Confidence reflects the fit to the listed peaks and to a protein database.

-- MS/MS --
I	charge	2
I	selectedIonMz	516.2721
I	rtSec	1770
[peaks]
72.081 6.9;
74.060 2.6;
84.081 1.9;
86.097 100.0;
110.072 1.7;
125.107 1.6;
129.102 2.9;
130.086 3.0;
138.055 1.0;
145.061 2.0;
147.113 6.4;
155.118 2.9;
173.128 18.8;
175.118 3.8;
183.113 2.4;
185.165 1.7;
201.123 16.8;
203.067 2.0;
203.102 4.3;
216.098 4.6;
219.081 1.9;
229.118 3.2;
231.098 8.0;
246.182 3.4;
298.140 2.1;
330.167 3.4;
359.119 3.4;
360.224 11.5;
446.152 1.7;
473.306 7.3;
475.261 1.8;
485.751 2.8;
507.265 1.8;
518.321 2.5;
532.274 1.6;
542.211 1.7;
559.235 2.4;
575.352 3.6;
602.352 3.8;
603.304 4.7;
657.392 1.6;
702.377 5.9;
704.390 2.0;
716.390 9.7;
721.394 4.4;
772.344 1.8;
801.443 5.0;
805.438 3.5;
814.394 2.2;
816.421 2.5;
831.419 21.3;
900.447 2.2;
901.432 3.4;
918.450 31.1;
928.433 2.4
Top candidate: LSN(deam)NEINVK (0.98)
Mods: deamidation on N3; Molecular formula: C43H74N12O17; Monoisotopic mass: 1030.5295 Da; Bond coverage: 8 of 8; Organism: Synechocystis sp.; Measured neutral mass: 1030.530 Da; Residues whose order the peaks leave open: none
Ion assignments:
mz,ion
72.081,immonium V
84.081,immonium K-NH3
86.097,immonium L/I
129.102,y1-H2O
130.086,y1-NH3
147.113,y1
173.128,a2
183.113,b2-H2O
201.123,b2
203.067,internal-SN(deam)
246.182,y2
298.140,b3-H2O
359.119,internal-N(deam)NE
360.224,y3
446.152,internal-SN(deam)NE
473.306,y4
507.265,prec-H2O++
542.211,b5-NH3
559.235,b5
602.352,y5
716.390,y6
814.394,y7-NH3
831.419,y7
900.447,y8-H2O
901.432,y8-NH3
918.450,y8

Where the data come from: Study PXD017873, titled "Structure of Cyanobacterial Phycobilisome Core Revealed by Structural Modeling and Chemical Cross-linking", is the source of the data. Source organism: Synechocystis sp. PCC 6803 substr. GT-S. Recorded for this sample: treatment: BS3 chemical cross-linking. The digest was prepared with trypsin. The peptides were measured on Q Exactive HF.